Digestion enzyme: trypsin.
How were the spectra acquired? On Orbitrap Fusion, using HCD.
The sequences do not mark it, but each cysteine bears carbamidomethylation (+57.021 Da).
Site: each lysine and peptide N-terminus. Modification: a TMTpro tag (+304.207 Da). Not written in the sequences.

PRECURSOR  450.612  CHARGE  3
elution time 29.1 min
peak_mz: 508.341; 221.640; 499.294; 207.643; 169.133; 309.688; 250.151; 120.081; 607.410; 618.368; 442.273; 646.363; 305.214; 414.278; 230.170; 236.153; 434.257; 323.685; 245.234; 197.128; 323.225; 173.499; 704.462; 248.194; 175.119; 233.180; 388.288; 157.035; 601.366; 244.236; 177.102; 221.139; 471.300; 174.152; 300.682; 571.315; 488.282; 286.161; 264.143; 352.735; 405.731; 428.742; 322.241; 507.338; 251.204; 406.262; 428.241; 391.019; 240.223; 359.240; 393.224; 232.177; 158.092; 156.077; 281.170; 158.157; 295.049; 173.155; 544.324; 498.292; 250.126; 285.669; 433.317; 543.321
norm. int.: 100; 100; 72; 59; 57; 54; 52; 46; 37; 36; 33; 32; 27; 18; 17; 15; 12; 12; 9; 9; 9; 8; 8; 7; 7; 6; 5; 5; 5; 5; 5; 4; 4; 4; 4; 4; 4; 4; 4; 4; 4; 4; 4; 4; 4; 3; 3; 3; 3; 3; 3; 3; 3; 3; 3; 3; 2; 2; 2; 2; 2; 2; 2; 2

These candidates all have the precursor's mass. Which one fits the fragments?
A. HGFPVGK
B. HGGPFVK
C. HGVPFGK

Candidate A.

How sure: 90%
Identified fragments:
- 120.081: imm(F)
- 169.133: int. PV-CO
- 197.128: int. PV
- 221.640: b1++
- 250.151: b2++
- 305.214: intact tag
- 323.685: b3++
- 352.735: y4++
- 414.278: a1
- 442.273: b1
- 471.300: a2
- 499.294: b2
- 508.341: y2
- 607.410: y3
- 618.368: a3
- 646.363: b3
- 704.462: y4